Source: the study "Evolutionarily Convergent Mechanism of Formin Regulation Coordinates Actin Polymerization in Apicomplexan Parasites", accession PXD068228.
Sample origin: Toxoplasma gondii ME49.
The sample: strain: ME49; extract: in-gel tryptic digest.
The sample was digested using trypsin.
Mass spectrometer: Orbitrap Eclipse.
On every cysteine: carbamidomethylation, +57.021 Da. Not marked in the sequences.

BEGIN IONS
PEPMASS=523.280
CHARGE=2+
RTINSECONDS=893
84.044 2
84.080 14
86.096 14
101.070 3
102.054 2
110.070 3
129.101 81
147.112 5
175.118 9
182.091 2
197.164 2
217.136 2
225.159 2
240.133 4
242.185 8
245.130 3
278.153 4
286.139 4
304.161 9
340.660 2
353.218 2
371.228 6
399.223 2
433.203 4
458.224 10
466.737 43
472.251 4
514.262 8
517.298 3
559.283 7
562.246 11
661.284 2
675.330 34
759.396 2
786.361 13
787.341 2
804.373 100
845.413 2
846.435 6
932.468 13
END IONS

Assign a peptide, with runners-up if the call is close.
IKELEEER (very strong, 99%)

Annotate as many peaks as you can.
y6	804.373
y7++	466.737
y5	675.330
imm L/I	86.096
imm K-NH3	84.080
y6-H2O	786.361
y7	932.468
y4	562.246
y7-NH3++	458.224
y1	175.118
y2	304.161
b2	242.185
b3	371.228
y3	433.203
imm E	102.054
y6-NH3	787.341
b2-NH3	225.159
imm E-H2O	84.044
b3-H2O	353.218

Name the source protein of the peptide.
Kinesin heavy chain, putative (TGME49_273560, A0A125YU28), residues 1401 to 1408.

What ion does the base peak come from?
m/z 804.373 is due to y6, that is, the last 6 residues (ELEEER), charge 1+.